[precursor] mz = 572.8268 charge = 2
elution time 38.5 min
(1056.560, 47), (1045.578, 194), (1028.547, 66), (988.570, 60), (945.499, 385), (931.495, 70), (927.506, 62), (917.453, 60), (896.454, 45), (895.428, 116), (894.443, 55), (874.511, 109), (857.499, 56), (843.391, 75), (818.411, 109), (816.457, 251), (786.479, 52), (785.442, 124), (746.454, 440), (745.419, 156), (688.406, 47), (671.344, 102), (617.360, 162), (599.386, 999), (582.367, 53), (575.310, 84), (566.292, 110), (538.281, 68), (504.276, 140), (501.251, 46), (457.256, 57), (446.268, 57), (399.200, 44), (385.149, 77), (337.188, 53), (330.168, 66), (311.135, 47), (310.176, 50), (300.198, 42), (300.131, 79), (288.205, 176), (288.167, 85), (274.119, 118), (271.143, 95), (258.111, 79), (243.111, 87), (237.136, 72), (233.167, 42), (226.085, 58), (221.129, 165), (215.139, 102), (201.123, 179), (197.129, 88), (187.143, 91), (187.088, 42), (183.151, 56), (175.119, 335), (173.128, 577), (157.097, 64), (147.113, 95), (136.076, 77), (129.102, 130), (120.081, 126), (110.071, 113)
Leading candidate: VGNQFPTLIR - high, 99%
Formula: C52H85N15O14
Calculated monoisotopic mass: 1143.6400 Da
Mass error: -0.9 ppm
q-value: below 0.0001
Measured neutral mass: 1143.639 Da
Fragment ions:
(1056.560, 47) ?, (1045.578, 194) y9, (1028.547, 66) y9-17, (988.570, 60) y8, (945.499, 385) ?, (931.495, 70) ?, (927.506, 62) ?, (917.453, 60) ?, (896.454, 45) ?, (895.428, 116) ?, (894.443, 55) ?, (874.511, 109) y7, (857.499, 56) y7-17, (843.391, 75) ?, (818.411, 109) ?, (816.457, 251) ?, (786.479, 52) ?, (785.442, 124) ?, (746.454, 440) y6, (745.419, 156) ?, (688.406, 47) ?, (671.344, 102) ?, (617.360, 162) ?, (599.386, 999) y5, (582.367, 53) y5-17, (575.310, 84) ?, (566.292, 110) ?, (538.281, 68) ?, (504.276, 140) ?, (501.251, 46) ?, (457.256, 57) ?, (446.268, 57) ?, (399.200, 44) b4, (385.149, 77) ?, (337.188, 53) ?, (330.168, 66) ?, (311.135, 47) ?, (310.176, 50) ?, (300.198, 42) y5^2, (300.131, 79) GNQ internal, (288.205, 176) y2, (288.167, 85) ?, (274.119, 118) ?, (271.143, 95) b3, (258.111, 79) ?, (243.111, 87) ?, (237.136, 72) ?, (233.167, 42) ?, (226.085, 58) ?, (221.129, 165) ?, (215.139, 102) ?, (201.123, 179) ?, (197.129, 88) ?, (187.143, 91) ?, (187.088, 42) ?, (183.151, 56) ?, (175.119, 335) y1, (173.128, 577) ?, (157.097, 64) b2, (147.113, 95) ?, (136.076, 77) ?, (129.102, 130) a2, (120.081, 126) immonium F, (110.071, 113) ?

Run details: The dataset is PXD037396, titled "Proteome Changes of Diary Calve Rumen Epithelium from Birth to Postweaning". Sample from Bos taurus. The study follows how the rumen epithelium of dairy calves changes in protein make-up from birth to after weaning. Male Holstein calves were sampled at day 0, 30, 60 and 90 of age, five per age. Their rumen epithelium was profiled by label-free shotgun proteomics. Sample details: strain: Holstein; material: rumen epithelium. Proteins were cut into peptides with trypsin. Precursors were fragmented using HCD; instrument: Q Exactive HF.